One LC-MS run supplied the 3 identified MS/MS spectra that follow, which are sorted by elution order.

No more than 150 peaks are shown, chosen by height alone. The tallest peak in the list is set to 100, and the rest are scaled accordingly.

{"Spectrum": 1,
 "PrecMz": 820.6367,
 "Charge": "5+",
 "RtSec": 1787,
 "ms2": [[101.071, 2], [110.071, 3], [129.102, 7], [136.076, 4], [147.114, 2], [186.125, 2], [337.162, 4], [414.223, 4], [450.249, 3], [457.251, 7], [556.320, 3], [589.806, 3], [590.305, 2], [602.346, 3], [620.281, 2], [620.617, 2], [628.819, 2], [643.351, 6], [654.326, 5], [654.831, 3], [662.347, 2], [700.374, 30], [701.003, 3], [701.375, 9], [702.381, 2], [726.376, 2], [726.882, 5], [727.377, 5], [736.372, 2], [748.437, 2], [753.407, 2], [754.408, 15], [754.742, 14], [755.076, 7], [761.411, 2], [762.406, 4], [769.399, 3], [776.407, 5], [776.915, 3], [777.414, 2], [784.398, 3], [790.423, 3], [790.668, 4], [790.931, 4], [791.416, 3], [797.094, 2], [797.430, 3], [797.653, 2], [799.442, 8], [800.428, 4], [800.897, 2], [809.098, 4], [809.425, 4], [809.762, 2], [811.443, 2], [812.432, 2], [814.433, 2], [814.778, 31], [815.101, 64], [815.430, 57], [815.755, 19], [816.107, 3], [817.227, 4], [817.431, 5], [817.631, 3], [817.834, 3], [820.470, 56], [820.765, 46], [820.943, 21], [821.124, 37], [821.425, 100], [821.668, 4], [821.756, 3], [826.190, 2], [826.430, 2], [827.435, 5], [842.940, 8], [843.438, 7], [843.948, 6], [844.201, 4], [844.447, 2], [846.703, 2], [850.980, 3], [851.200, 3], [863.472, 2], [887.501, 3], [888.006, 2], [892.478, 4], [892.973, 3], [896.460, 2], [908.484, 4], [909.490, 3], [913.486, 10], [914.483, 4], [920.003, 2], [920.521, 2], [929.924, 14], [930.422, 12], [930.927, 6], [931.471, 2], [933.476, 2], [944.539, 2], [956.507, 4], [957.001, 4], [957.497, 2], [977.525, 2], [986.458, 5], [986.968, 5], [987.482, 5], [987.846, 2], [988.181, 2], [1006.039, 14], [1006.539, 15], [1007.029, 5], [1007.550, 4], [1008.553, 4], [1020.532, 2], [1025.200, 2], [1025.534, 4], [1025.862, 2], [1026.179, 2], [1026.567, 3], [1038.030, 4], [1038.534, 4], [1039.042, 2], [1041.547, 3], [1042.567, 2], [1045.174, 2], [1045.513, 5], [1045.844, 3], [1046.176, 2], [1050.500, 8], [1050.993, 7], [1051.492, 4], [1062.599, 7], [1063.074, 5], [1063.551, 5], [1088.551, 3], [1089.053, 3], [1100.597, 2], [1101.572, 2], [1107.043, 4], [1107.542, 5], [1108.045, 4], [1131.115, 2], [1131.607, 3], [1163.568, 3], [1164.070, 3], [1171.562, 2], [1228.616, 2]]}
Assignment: TFIRHEGSIHEYESGDIQLLKTNKYLINVGSVGQPR (probable, 90%)
Marked peaks: 101.071 imm. Q, 110.071 imm. H, 136.076 imm. Y, 457.251 y4, 556.320 y5, 589.806 b10²⁺, 590.305 b10²⁺ M+1, 620.281 b16³⁺, 620.617 b16³⁺ M+1, 643.351 y6, 654.326 b11²⁺, 654.831 b11²⁺ M+1, 700.374 y7, 701.375 y7 M+1, 702.381 y7 M+2, 799.442 y8, 800.428 y35⁵⁺, 817.227 precursor-NH3⁵⁺, 817.431 precursor-NH3⁵⁺ M+1, 817.631 precursor-NH3⁵⁺ M+2, 817.834 precursor-NH3⁵⁺ M+3, 887.501 y16²⁺, 888.006 y16²⁺ M+1, 896.460 y9-NH3, 913.486 y9, 914.483 y9 M+1, 929.924 b16²⁺, 930.422 b16²⁺ M+1, 930.927 b16²⁺ M+2, 986.458 b17²⁺, 986.968 b17²⁺ M+1, 1025.200 b26³⁺, 1025.534 precursor⁴⁺, 1026.567 y10, 1041.547 b9, 1050.500 b18²⁺, 1050.993 b18²⁺ M+1, 1051.492 b18²⁺ M+2, 1107.043 b19²⁺, 1107.542 b19²⁺ M+1, 1108.045 b19²⁺ M+2, 1163.568 b20²⁺, 1164.070 b20²⁺ M+1

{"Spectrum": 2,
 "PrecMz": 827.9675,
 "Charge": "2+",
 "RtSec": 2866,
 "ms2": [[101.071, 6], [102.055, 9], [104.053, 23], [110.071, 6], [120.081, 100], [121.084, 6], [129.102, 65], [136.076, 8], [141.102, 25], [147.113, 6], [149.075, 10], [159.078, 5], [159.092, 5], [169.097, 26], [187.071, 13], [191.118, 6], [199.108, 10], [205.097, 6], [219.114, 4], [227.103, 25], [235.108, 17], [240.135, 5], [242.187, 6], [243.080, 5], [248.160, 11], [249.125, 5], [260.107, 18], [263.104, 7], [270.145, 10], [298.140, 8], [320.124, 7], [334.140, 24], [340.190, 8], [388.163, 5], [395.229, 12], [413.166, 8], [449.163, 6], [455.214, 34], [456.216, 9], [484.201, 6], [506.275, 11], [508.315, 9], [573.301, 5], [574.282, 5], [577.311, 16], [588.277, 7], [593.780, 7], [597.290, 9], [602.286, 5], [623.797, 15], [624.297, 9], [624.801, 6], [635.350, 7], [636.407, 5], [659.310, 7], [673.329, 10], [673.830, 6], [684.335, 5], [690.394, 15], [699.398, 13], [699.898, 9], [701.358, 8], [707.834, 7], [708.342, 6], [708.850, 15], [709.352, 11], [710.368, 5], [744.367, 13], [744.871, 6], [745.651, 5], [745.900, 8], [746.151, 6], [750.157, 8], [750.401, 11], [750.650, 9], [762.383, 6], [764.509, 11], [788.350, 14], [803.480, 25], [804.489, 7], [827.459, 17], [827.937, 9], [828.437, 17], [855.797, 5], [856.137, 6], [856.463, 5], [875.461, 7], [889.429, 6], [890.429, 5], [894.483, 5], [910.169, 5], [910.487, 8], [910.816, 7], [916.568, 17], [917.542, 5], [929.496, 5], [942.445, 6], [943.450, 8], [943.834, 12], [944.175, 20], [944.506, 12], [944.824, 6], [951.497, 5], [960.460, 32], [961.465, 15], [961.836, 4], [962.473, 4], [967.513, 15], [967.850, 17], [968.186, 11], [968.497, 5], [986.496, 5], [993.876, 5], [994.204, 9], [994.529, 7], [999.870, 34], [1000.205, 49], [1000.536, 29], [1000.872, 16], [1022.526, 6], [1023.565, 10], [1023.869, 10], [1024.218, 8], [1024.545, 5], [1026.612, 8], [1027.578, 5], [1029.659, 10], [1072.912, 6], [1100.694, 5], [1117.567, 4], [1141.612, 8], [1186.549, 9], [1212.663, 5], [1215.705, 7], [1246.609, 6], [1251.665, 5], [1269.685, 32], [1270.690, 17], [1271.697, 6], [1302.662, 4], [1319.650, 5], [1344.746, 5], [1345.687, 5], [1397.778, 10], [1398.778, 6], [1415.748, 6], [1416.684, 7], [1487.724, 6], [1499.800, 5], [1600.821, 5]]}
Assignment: AAPAEDALILIAPFSR (probable, 90%)
Marked peaks: 102.055 imm. E, 120.081 imm. F, 121.084 imm. F M+1, 240.135 b3, 506.275 y4, 577.311 y5, 690.394 y6, 699.398 y13-H2O²⁺, 699.898 y13-H2O²⁺ M+1, 803.480 y7, 804.489 y7 M+1, 916.568 y8, 1029.659 y9, 1100.694 y10, 1215.705 y11, 1344.746 y12, 1397.778 y13-H2O, 1398.778 y13-H2O M+1

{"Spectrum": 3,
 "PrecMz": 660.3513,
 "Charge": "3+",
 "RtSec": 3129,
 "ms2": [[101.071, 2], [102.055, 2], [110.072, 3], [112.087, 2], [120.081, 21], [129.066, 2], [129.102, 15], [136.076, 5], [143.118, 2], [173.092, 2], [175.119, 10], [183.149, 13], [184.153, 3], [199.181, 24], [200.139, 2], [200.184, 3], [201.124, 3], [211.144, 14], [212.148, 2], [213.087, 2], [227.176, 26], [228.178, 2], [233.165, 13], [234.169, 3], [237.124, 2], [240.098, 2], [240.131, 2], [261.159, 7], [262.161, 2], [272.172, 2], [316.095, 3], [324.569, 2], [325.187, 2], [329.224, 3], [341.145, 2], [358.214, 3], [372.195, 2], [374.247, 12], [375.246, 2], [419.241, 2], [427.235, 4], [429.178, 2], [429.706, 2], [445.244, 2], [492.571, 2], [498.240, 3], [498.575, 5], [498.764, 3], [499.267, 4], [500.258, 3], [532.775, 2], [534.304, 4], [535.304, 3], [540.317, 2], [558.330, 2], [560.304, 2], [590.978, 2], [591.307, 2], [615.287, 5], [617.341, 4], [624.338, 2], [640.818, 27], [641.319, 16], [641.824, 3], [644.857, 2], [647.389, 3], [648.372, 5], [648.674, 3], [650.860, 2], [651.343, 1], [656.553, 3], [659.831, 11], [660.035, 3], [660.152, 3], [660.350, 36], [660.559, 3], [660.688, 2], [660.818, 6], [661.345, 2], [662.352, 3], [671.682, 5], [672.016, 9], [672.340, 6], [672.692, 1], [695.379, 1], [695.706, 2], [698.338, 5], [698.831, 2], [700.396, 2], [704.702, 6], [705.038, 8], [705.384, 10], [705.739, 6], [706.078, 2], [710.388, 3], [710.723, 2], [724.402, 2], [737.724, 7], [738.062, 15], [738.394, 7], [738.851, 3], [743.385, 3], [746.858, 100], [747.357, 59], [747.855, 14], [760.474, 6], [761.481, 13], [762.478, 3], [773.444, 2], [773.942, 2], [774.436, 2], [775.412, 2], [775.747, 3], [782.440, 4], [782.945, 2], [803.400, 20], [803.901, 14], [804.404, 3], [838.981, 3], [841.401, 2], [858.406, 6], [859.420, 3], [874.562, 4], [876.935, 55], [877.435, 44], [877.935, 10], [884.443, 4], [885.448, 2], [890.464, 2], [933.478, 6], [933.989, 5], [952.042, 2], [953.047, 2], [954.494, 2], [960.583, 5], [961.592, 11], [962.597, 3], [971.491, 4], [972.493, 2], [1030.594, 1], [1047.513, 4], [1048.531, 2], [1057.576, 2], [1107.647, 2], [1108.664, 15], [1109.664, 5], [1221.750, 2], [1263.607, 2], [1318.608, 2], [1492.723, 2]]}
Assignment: LLFIPDCLYYYRLMR (secure, 99%)
Marked peaks: 112.087 imm. R-NH3, 120.081 imm. F, 136.076 imm. Y, 175.119 y1, 183.149 int(IP-CO), 184.153 int(IP-CO) M+1, 199.181 a2, 200.184 a2 M+1, 211.144 int(IP), 212.148 int(IP) M+1, 213.087 int(PD), 227.176 b2, 228.178 b2 M+1, 233.165 int(LF-CO), 234.169 int(LF-CO) M+1, 261.159 int(LF), 262.161 int(LF) M+1, 316.095 int(PDC), 358.214 int(FIP), 374.247 b3, 375.246 b3 M+1, 419.241 y3, 429.178 int(IPDC), 532.775 y7²⁺, 640.818 y9²⁺, 641.319 y9²⁺ M+1, 641.824 y9²⁺ M+2, 660.350 precursor³⁺, 660.688 precursor³⁺ M+1, 698.338 y10²⁺, 746.858 y11²⁺, 747.357 y11²⁺ M+1, 747.855 y11²⁺ M+2, 803.400 y12²⁺, 803.901 y12²⁺ M+1, 804.404 y12²⁺ M+2, 876.935 y13²⁺, 877.435 y13²⁺ M+1, 877.935 y13²⁺ M+2, 884.443 y6-NH3, 885.448 y6-NH3 M+1, 933.478 y14²⁺, 1047.513 y7-NH3, 1263.607 y9-NH3

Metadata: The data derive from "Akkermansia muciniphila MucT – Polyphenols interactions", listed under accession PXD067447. The biological material was derived from Akkermansia muciniphila ATCC BAA-835. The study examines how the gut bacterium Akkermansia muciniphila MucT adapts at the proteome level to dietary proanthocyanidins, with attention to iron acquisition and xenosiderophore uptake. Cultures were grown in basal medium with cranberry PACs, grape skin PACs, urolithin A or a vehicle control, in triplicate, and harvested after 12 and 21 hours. Sample details: strain: MucT (ATCC BAA-835); material: cells; medium: basal medium; treatment: vehicle control; time: 12 h. enzyme=trypsin. Instrument and fragmentation method: Orbitrap Exploris 480, HCD.